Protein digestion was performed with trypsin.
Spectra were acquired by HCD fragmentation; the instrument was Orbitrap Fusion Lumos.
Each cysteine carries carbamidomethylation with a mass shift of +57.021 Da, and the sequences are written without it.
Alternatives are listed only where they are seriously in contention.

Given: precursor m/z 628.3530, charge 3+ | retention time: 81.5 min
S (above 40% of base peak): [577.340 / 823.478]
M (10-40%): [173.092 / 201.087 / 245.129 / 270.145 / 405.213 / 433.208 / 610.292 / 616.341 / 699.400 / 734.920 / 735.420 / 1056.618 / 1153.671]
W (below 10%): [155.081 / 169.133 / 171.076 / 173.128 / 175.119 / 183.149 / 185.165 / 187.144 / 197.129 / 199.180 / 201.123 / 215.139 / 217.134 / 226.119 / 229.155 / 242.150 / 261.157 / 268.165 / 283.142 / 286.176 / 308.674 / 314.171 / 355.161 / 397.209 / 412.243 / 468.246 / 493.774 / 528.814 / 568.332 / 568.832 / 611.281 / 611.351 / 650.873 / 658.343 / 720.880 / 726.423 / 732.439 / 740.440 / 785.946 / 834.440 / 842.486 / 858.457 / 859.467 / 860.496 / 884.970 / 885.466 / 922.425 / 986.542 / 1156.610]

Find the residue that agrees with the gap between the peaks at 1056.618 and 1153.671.
Gap of 97.053 observed, consistent with residue mass 97.053 for proline (P).

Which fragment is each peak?
261.157 -> y2, 732.439 -> y6, 860.496 -> y8, 1056.618 -> y10, 528.814 -> y10^2, 1153.671 -> y11, 577.340 -> y11^2, 650.873 -> y12^2, 699.400 -> y13^2, 734.920 -> y14^2, 201.087 -> b2, 314.171 -> b3, 568.832 -> y11-17^2, 397.209 -> b4-18, 468.246 -> b5-18, 173.092 -> a2, 286.176 -> a3, 169.133 -> internal-PV-28, 187.144 -> internal-LT-28, 197.129 -> internal-PV, 215.139 -> internal-LT, 217.134 -> internal-PF-28, 226.119 -> internal-GAP, 245.129 -> internal-PF, 268.165 -> internal-APV, 270.145 -> internal-TAP, 735.420 -> y14^2+i

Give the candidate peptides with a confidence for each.
AELTAPFPPVGAPVKFNK 99%